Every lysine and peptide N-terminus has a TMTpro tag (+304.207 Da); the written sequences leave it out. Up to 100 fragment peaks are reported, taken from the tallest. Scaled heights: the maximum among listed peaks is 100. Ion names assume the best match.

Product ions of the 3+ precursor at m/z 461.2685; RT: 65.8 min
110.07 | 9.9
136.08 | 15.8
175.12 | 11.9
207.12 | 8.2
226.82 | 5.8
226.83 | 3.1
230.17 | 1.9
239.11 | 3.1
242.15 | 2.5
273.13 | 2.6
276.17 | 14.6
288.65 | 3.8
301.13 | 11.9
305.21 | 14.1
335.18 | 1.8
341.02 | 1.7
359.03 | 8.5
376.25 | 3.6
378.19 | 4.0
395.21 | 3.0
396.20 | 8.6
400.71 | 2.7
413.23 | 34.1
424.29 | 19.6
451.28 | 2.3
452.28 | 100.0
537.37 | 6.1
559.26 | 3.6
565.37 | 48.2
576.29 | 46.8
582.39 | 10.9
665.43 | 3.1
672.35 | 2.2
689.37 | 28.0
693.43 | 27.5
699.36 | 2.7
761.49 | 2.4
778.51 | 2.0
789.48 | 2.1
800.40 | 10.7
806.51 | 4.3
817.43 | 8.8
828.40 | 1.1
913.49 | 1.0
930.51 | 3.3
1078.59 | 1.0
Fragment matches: 110.07 imm(H) | 136.08 imm(Y) | 175.12 y1 | 207.12 y3++ | 239.11 internal HT | 242.15 internal LQ | 273.13 internal YH-CO | 276.17 y2 | 288.65 y4++ | 301.13 internal YH | 305.21 tag ion | 395.21 y3-H2O | 396.20 y3-NH3 | 400.71 y6-NH3++ | 413.23 y3 | 424.29 a1 | 452.28 b1 | 537.37 a2 | 559.26 y4-NH3 | 565.37 b2 | 576.29 y4 | 665.43 a3 | 672.35 y5-NH3 | 689.37 y5 | 693.43 b3 | 778.51 a4 | 789.48 b4-NH3 | 800.40 y6-NH3 | 806.51 b4 | 817.43 y6 | 913.49 y7-NH3 | 930.51 y7
Suggested sequence: FLQLYHTR
Posterior probability: 99%
PTMs: only the fixed ones
Theoretical neutral mass: 1380.7839 Da
Backbone bonds with an ion: 7 of 7
Order taken from the database: none

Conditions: Digestion protease: trypsin. Mass spectrometer used: Orbitrap Fusion Lumos.